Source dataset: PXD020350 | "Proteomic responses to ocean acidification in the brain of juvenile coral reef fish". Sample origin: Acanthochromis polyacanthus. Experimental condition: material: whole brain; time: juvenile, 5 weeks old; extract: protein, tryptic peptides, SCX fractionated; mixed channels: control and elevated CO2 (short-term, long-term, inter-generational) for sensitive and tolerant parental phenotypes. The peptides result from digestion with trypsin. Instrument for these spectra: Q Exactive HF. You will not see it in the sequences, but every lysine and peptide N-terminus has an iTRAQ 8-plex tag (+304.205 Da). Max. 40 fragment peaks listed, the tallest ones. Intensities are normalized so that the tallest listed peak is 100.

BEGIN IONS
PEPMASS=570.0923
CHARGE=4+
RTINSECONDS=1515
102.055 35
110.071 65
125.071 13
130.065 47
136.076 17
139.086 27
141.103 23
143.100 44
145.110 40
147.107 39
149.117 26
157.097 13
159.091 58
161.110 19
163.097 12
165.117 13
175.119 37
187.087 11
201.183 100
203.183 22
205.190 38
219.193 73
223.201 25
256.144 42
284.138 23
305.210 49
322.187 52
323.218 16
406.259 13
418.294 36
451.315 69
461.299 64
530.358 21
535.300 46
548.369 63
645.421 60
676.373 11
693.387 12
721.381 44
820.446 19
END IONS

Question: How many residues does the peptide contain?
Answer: 11 residues.

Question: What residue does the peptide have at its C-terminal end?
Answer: Lysine (K).

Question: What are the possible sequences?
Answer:
* TEWVPKPWPPK: very strong

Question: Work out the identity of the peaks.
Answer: y1 = 451.315; y2 = 548.369; y3 = 645.421; y3++ = 323.218; b1 = 406.259; b2 = 535.300; b3 = 721.381; b4 = 820.446; y2-H2O = 530.358; a3 = 693.387; imm(E) = 102.055; imm(W) = 159.091; intact tag = 305.210

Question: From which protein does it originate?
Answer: Uncharacterized protein (A0A3Q1HQC3), residues 66 to 76.

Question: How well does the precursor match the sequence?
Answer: Error in ppm: -2.1 (calculated m/z 570.0935).

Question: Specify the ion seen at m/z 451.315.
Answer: Identity of m/z 451.315: y1 - the last residue (K), charge 1+.